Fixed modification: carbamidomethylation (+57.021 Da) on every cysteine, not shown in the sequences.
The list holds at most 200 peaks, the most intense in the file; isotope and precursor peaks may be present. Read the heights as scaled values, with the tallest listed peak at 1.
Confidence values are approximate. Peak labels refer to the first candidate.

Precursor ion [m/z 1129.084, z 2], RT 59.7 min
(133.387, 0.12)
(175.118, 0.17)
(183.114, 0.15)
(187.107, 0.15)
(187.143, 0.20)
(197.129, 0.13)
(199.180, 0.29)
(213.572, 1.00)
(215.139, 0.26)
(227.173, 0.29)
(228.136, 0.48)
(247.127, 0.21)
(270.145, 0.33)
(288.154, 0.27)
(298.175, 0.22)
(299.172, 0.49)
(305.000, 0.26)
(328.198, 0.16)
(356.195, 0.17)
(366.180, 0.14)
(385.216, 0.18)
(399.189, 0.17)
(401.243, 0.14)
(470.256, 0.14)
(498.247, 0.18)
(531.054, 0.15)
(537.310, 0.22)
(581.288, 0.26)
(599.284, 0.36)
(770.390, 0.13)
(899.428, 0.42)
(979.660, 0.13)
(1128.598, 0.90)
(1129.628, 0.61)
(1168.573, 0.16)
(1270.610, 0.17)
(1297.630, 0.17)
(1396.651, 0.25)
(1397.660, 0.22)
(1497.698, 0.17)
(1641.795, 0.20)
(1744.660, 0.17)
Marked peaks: 228.136 b3, 247.127 y2, 270.145 internal PAT, 299.172 b4, 328.198 a5, 356.195 b5, 399.189 internal PATE, 401.243 internal ITSV, 599.284 b8, 899.428 b11, 1168.573 b14, 1297.630 b15
Putative IDs:
1. AGVAGGGEDGKPATEVTITSVLLD | 90%
Mods: none | Backbone bonds with an ion: 8 of 23 | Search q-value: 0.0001 | From protein: Probable peptidyl-prolyl cis-trans isomerase B (ppiB, P9WHW1) | Species: Mycobacterium tuberculosis | Residues the ladder does not order: A1-V3, G6-E8, D9-K11, P12-T14, V16-L22, L23-D24

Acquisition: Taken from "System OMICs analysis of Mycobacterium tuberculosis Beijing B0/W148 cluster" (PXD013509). The biological material was derived from Mycobacterium tuberculosis. Proteogenomic and multi-omics characterisation of Mycobacterium tuberculosis strain RUS_B0, a representative of the Beijing B0/W148 cluster, compared with reference strain H37Rv. Label-free proteomics of cultured cells was combined with genome and RNA-seq data to find expression differences, correct gene start sites and identify new genes; the H37Rv proteome came from a separate dataset. Sample conditions: material: cells; medium: Middlebrook 7H9 with OADC; extract: whole-cell lysate, in-gel trypsin digest. The protease used was trypsin. The measurements were made on Q Exactive.